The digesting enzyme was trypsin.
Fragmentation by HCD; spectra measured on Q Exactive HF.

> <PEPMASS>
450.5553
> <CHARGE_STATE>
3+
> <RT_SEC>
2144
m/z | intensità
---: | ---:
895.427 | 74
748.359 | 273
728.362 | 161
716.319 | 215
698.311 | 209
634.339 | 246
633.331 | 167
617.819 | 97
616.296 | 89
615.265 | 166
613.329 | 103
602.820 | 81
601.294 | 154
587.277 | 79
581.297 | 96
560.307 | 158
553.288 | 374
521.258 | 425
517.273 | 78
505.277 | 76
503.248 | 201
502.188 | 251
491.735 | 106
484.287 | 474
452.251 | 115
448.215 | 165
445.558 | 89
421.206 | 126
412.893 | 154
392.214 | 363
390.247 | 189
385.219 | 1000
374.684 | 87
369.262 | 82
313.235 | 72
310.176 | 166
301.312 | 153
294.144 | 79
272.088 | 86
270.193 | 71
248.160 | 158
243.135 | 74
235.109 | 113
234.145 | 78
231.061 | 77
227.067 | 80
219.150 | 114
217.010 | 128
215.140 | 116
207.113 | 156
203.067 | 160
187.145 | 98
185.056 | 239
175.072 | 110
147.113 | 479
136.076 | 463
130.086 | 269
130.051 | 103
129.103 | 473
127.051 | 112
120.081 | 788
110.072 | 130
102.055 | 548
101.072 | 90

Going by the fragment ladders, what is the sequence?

Precursor m/z 450.5553, charge 3+, neutral mass 1348.644 Da.

y ions in order from the C-terminus, measured from water plus a proton (19.018):
y1 147.113: +128.095 = K
y2 248.160: +101.047 = T
y4 392.214: +144.054 = possibly G + S (order not shown)
y5 521.258: +129.044 = E
y6 634.339: +113.081 = L/I
How far from the last y ion to MH+? 715.31 = an open gap

Reading the b ions from the N-terminus, with a proton (1.007) as the start:
b2 231.061: +230.054 = tentatively D + D
b4 502.188: +271.127 = possibly D + R (order not shown)
b5 615.265: +113.077 = L/I
b6 716.319: +101.054 = T

The steps fix {230.054}{271.127}LTLE{144.054}TK, where a mass stands for residues that they leave open. I and L are not distinguished.

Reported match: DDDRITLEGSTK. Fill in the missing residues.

Gap 230.054 -> DD (230.054)
Gap 271.127 -> DR (271.128)
Gap 144.054 -> GS (144.053)
Calculated mass 1348.647 Da; observed 1348.644 Da.

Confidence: confident
Fragment assignments: immonium E = 102.055, y1-H2O = 129.103, y1-NH3 = 130.086, y1 = 147.113, a2 = 203.067, b2 = 231.061, y2 = 248.160, y4 = 392.214, b4 = 502.188, y5-H2O = 503.248, y5 = 521.258, y10++ = 560.307, a5 = 587.277, b5 = 615.265, y11++ = 617.819, y6 = 634.339, b6-H2O = 698.311, b6 = 716.319
Looks chimeric with: RLDVEDSSFDQDSRK (4+), giving b2 = 270.193, b3 = 385.219, y3 = 390.247, b4 = 484.287, b5 = 613.329, y5 = 633.331, y6 = 748.359, y7 = 895.427